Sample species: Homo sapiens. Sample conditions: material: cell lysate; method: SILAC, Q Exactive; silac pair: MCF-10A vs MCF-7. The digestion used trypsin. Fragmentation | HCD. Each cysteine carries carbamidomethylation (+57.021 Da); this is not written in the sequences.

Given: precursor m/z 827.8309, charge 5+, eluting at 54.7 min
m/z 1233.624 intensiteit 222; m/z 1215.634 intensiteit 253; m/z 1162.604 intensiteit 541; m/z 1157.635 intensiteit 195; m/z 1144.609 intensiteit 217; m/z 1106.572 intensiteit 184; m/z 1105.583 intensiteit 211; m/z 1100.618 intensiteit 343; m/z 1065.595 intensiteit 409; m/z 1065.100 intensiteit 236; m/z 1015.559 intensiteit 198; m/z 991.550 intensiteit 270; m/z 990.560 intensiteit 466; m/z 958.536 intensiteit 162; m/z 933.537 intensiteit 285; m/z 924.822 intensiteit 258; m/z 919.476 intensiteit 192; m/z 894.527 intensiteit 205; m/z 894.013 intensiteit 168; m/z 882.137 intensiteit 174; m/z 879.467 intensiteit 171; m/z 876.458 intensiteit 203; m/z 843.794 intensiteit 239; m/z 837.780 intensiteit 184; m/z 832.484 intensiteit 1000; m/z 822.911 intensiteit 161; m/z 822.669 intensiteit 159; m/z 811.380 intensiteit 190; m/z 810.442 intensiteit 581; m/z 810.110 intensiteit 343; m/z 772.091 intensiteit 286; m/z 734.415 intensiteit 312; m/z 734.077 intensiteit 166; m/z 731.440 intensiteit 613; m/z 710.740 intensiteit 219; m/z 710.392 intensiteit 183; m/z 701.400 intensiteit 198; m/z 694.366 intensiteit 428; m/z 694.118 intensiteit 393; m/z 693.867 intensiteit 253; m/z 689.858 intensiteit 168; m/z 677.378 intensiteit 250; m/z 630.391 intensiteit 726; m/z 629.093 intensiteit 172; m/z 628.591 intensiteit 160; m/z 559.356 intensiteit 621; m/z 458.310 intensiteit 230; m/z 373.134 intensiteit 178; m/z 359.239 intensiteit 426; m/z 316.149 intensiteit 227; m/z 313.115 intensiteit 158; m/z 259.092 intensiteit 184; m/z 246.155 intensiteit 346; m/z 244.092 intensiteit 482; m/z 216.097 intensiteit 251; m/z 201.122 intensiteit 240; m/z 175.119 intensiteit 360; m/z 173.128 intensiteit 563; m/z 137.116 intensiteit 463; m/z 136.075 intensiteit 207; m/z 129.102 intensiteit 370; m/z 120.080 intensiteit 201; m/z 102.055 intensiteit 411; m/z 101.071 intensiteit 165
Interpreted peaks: 175.119 y1 | 246.155 y2 | 359.239 y3 | 458.310 y4 | 559.356 y5 | 630.391 y6 | 731.440 y7 | 832.484 y8 | 933.537 y9 | 990.560 y10 | 1105.583 y11 | 1162.604 y12 | 1233.624 y13 | 201.122 b2 | 316.149 b3 | 894.013 b16^2+ | 1015.559 b18^2+ | 677.378 b18^3+ | 1065.100 b19^2+ | 710.392 b19^3+ | 1100.618 b20^2+ | 734.077 b20^3+ | 1157.635 b21^2+ | 772.091 b21^3+ | 810.110 b22^3+ | 843.794 b23^3+ | 924.822 b25^3+ | 1215.634 y13-18 | 173.128 a2 | 216.097 internal NT | 244.092 internal QD | 259.092 internal EE | 373.134 internal NEE | 101.071 Imm-Q | 102.055 Imm-E | 136.075 Imm-Y | 734.415 b20^3+ isotope | 810.442 b22^3+ isotope | 1065.595 b19^2+ isotope
Suggested sequence: SIDLKDKYKNIGAKLVQDVANNTNEEAGDGTTTATVLAR as its M+1 isotope - fairly confident
Mods: none; Formula: C175H293N51O64; Source protein: 60 kDa heat shock protein, mitochondrial (HSPD1, P10809); Location: 83-121; Precursor neutral mass: 4134.118 Da (M+1 peak)